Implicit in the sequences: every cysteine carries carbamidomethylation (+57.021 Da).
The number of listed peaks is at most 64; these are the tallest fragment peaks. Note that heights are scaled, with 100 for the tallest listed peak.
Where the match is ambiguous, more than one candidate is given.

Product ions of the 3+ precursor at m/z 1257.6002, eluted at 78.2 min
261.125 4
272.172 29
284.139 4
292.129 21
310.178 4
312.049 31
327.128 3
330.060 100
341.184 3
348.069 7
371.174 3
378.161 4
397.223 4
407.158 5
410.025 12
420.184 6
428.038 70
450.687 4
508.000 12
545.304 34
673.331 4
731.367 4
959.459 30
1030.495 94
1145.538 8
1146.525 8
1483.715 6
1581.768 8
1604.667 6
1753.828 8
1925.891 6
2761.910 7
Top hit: VDYQQSPWLASGWVVETAGDVSHLDAPAMDELQR
Posterior probability: 60%
Also possible: none in contention
Precursor neutral mass: 3769.779 Da
What each peak is:
y4	545.304
y8	959.459
y9	1030.495
y10	1145.538
y14	1581.768
y16	1753.828
y18	1925.891
b3	378.161
int. SPW	371.174
int. PWL	397.223
int. DYQ	407.158
int. YQQ	420.184

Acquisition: Protease used: trypsin.